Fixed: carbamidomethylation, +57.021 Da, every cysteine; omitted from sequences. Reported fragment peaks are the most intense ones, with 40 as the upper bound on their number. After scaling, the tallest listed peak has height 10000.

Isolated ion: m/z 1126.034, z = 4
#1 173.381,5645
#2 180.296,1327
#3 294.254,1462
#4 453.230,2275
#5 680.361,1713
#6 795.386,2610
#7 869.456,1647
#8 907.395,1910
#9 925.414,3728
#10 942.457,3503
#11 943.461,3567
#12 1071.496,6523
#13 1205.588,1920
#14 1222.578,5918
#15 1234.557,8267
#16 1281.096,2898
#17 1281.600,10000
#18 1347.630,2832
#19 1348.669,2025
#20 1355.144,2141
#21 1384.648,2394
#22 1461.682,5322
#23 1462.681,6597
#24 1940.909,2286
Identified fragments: 1234.557 -> y(9), 1462.681 -> y(11) M+1, 1071.496 -> y(8), 1222.578 -> b(12), 1461.682 -> y(11), 925.414 -> b(9), 943.461 -> y(7) M+1, 942.457 -> y(7), 1281.096 -> y(22) 2+, 1347.630 -> y(10), 795.386 -> y(6), 453.230 -> y(3), 907.395 -> b(9)-H2O, 680.361 -> y(5)
Proposed peptides:
1. GGTAYFAEQPLSPPTYIFPLMSGANESNVNLYEFDNLMFR, probable
Modified residues: none
Monoisotopic mass: 4500.1083 Da
Cleavages seen: 11 of 39
Precursor neutral mass: 4500.107 Da
Order not shown by the fragments: G1-Q9, P10-S12, P13-F18, P19-V29, N36-L37, M38-R40

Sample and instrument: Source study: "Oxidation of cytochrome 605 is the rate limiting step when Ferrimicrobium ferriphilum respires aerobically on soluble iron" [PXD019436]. Material from Ferrimicrobium acidiphilum DSM 19497 was analysed. Cleavage enzyme: trypsin. The fragmentation method was HCD, and the measurements were made on Orbitrap Fusion.